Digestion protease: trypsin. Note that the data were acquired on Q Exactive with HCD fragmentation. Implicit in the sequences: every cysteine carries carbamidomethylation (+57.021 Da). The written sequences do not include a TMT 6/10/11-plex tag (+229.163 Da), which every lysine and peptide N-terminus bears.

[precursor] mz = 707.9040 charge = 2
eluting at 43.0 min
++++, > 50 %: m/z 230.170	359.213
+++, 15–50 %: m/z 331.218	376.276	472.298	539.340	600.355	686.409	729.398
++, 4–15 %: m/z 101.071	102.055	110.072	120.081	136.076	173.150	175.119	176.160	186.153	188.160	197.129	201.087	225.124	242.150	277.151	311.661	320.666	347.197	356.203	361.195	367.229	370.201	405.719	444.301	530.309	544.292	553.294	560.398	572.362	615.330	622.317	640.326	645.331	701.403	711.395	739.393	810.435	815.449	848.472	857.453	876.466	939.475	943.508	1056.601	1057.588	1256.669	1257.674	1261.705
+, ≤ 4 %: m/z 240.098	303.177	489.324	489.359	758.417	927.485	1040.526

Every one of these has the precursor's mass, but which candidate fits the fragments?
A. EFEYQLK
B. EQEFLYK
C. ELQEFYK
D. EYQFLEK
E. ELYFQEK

ELQEFYK, choice C. Compare the matched b and y ions: 4 for A, 5 for B, 11 for C, 3 for D and 5 for E.

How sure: 0.99
Marked peaks: 101.071 = immonium Q | 102.055 = immonium E | 120.081 = immonium F | 136.076 = immonium Y | 230.170 = whole tag | 242.150 = int. LQ | 331.218 = a1+ | 359.213 = b1+ | 376.276 = y1+ | 444.301 = a2+ | 472.298 = b2+ | 539.340 = y2+ | 572.362 = a3+ | 600.355 = b3+ | 686.409 = y3+ | 701.403 = a4+ | 711.395 = b4-H2O+ | 729.398 = b4+ | 815.449 = y4+ | 848.472 = a5+ | 876.466 = b5+ | 943.508 = y5+ | 1056.601 = y6+